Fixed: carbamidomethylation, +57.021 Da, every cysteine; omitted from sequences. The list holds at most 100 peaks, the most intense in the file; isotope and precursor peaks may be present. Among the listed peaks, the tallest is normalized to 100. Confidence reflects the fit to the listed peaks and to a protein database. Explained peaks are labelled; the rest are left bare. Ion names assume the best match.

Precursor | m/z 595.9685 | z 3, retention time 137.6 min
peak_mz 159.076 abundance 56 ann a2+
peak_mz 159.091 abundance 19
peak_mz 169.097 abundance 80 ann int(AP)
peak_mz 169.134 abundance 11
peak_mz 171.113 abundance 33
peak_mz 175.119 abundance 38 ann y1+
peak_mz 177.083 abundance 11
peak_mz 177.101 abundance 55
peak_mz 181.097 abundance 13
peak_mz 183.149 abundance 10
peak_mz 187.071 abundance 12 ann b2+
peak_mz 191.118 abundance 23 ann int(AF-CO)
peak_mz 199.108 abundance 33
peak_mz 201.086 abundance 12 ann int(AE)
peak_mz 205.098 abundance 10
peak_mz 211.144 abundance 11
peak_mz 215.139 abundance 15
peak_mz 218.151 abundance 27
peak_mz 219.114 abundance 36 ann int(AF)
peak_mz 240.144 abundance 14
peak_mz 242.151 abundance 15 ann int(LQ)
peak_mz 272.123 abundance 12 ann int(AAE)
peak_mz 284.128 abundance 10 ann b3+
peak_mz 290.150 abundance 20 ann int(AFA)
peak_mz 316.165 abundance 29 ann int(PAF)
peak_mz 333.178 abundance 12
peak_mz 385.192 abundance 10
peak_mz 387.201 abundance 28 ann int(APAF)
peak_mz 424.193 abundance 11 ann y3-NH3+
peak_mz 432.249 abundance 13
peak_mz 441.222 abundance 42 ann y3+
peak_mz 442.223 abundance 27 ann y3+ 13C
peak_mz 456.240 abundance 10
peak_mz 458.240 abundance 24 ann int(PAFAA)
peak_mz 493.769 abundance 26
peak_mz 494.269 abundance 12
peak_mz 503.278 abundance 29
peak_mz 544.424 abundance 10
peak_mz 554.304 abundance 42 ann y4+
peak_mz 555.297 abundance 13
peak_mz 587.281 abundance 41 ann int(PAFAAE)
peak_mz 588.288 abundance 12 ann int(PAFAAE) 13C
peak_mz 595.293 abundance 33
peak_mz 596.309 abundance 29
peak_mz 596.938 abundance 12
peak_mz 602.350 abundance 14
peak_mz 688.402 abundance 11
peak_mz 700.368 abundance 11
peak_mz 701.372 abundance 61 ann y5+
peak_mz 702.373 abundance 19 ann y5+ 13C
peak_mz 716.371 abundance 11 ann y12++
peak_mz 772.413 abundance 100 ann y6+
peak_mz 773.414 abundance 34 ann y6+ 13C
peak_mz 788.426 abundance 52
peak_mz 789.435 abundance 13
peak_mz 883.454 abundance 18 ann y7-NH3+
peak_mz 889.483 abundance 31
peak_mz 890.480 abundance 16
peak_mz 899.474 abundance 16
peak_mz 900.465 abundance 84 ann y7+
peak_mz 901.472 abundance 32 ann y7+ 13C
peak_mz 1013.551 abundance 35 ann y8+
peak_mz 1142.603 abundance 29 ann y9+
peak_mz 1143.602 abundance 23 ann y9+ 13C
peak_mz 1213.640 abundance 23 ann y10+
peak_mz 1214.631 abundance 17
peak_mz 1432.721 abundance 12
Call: DAPAFAAELQAFIHER
Conf.: very high, 99%
PTMs: none; Protein match: Integrase (Rmet_2363, Q1LKT6); Precursor neutral mass: 1784.884 Da; Order not shown by the fragments: D1-A2, F5-A6, H14-E15

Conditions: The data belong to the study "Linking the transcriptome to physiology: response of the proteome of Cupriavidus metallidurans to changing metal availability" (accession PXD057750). The sample comes from Cupriavidus metallidurans CH34. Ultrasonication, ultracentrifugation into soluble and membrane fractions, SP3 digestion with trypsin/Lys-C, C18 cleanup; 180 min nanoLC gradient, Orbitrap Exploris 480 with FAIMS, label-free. Recorded for this sample: medium: Tris-buffered mineral salt medium with sodium gluconate. Digestion enzyme: trypsin. Instrument used: Orbitrap Exploris 480. Fragmentation used: HCD.